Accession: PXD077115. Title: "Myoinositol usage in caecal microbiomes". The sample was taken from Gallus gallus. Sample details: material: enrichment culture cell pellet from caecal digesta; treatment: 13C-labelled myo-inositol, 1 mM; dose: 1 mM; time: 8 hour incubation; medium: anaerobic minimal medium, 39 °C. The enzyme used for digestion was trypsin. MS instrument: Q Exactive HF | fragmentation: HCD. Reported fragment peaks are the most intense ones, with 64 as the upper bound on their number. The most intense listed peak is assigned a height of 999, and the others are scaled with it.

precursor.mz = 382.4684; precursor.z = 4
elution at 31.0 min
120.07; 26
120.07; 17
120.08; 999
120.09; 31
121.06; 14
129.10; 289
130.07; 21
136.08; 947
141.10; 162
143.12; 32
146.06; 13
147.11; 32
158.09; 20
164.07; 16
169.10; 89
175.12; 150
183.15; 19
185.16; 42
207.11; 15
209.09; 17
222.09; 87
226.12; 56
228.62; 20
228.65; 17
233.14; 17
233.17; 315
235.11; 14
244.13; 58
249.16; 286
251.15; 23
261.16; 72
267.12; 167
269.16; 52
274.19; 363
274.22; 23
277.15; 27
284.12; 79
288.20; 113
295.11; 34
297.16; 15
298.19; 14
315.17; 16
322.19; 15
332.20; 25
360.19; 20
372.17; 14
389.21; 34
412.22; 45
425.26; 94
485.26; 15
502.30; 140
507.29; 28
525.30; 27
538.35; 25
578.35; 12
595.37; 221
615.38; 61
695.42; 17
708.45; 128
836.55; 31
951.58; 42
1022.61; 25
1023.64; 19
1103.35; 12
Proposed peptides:
#1 MYLPADKLGLHLR 99%
Chemical formula: C70H115N19O17S
Error: +0.4 ppm
Matched intensity: 37%
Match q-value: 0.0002
Protein match: alpha-glucosidase (SI, A0A8V0X7U5)
Species: Gallus gallus
Precursor neutral mass: 1525.844 Da
Order not shown by the fragments: M1-Y2, L3-P4
Assigned peaks:
120.07; 26 = unknown
120.07; 17 = unknown
120.08; 999 = unknown
120.09; 31 = unknown
121.06; 14 = unknown
129.10; 289 = unknown
130.07; 21 = unknown
136.08; 947 = imm. Y
141.10; 162 = unknown
143.12; 32 = unknown
146.06; 13 = unknown
147.11; 32 = unknown
158.09; 20 = y1-NH3
164.07; 16 = unknown
169.10; 89 = unknown
175.12; 150 = y1
183.15; 19 = unknown
185.16; 42 = unknown
207.11; 15 = unknown
209.09; 17 = unknown
222.09; 87 = unknown
226.12; 56 = unknown
228.62; 20 = unknown
228.65; 17 = unknown
233.14; 17 = unknown
233.17; 315 = unknown
235.11; 14 = unknown
244.13; 58 = unknown
249.16; 286 = unknown
251.15; 23 = unknown
261.16; 72 = unknown
267.12; 167 = a2
269.16; 52 = unknown
274.19; 363 = unknown
274.22; 23 = unknown
277.15; 27 = unknown
284.12; 79 = int PAD
288.20; 113 = y2
295.11; 34 = b2
297.16; 15 = unknown
298.19; 14 = y5²⁺
315.17; 16 = int ADK
322.19; 15 = unknown
332.20; 25 = unknown
360.19; 20 = unknown
372.17; 14 = unknown
389.21; 34 = unknown
412.22; 45 = int PADK
425.26; 94 = y3
485.26; 15 = unknown
502.30; 140 = unknown
507.29; 28 = unknown
525.30; 27 = int PADKL
538.35; 25 = y4
578.35; 12 = y5-NH3
595.37; 221 = y5
615.38; 61 = unknown
695.42; 17 = unknown
708.45; 128 = y6
836.55; 31 = y7
951.58; 42 = y8
1022.61; 25 = y9
1023.64; 19 = unknown
1103.35; 12 = unknown